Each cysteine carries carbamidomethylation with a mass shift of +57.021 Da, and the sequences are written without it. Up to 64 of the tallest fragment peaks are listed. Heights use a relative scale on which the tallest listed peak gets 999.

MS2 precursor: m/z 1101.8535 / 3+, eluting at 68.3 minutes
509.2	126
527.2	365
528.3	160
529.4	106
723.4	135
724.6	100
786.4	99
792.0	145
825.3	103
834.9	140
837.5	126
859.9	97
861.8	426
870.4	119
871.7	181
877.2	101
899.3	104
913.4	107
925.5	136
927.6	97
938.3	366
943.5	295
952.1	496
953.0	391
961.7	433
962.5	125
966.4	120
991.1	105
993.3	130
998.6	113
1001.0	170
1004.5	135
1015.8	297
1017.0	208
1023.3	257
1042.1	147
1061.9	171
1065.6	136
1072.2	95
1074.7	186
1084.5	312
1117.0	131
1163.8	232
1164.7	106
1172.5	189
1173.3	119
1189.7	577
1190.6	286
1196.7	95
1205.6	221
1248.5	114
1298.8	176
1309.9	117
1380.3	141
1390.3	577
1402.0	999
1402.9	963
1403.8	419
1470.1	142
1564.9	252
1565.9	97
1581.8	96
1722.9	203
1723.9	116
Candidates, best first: {"GTAHCPWDTVATHFSAYPVMIGSGTLHAVGY": "fairly confident, 90%"}
PTMs: only the fixed ones
Calculated mass: 3302.5277 Da
Precursor error: +3.3 ppm
Intensity explained: 45%
Bonds covered: 11 of 30
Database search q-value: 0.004
Cleavage: one end was not made by the enzyme
Stretches of unproven order: G1-C5, P6-D8, T9-A11, H13-F14, P18-V19, G22-Y31
Ions assigned: 509.2 [b5-H2O], 527.2 [b5], 834.9 [b15++], 861.8 [y17++ or b16-H2O++], 870.4 [b16++], 925.5 [b8], 952.1 [b17++], 961.7 [y10], 962.5 [y10 iso1], 1004.5 [y19++], 1074.7 [y11], 1189.7 [y23++], 1196.7 [b11], 1205.6 [y12], 1402.0 [y14], 1402.9 [y14 iso1], 1564.9 [y15], 1565.9 [y15 iso1], 1581.8 [b14], 1722.9 [y17], 1723.9 [y17 iso1]

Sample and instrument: The sample under study is from Cutibacterium granulosum DSM 20700. The digestion used trypsin. The instrument in this experiment was Orbitrap Fusion Lumos; ions were fragmented by CID. Fragment m/z values are accurate only to about 0.5.